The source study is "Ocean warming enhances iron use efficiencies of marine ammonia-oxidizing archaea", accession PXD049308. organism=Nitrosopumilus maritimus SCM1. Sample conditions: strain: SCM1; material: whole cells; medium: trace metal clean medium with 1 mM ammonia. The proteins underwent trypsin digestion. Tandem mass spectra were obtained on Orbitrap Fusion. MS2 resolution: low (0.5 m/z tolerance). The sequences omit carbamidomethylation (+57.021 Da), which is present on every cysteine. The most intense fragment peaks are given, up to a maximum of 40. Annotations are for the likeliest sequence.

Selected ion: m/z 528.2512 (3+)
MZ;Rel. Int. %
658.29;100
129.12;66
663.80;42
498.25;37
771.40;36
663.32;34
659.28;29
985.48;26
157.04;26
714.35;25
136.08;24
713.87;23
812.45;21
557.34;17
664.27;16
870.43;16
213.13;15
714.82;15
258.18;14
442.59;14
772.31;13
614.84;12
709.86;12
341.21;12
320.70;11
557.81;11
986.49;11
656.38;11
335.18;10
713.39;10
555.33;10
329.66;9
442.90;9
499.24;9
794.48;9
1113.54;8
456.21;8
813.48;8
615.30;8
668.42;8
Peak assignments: 335.18: y2 +CR | 498.25: y3 +Y | 658.29: y4 +C | 329.66: y4++ | 771.40: y5 +I | 870.43: y6 +V | 985.48: y7 +D | 1113.54: y8 +K | 557.34: y8++ | 614.84: y9++ +D | 663.80: y10++ +P | 442.59: y10+++ | 713.87: y11++ +T | 157.04: b2 +GV | 258.18: b3 +T | 713.39: b7 | 812.45: b8 +V | 794.48: b8-H2O | 129.12: a2 | 136.08: immonium Y | 499.24: y3 isotope | 659.28: y4 isotope | 772.31: y5 isotope | 813.48: b8 isotope | 986.49: y7 isotope
Matches:
1. GVTPDKDVICYCR (99%)
PTMs: only the fixed ones; Precursor error: +2.4 ppm; From protein: Sulfurtransferase (Nmar_0441, A9A5D8); Residues: 228-240; Species: Nitrosopumilus maritimus; Observed mass: 1581.732 Da; Order taken from the database: G1-V2, C12-R13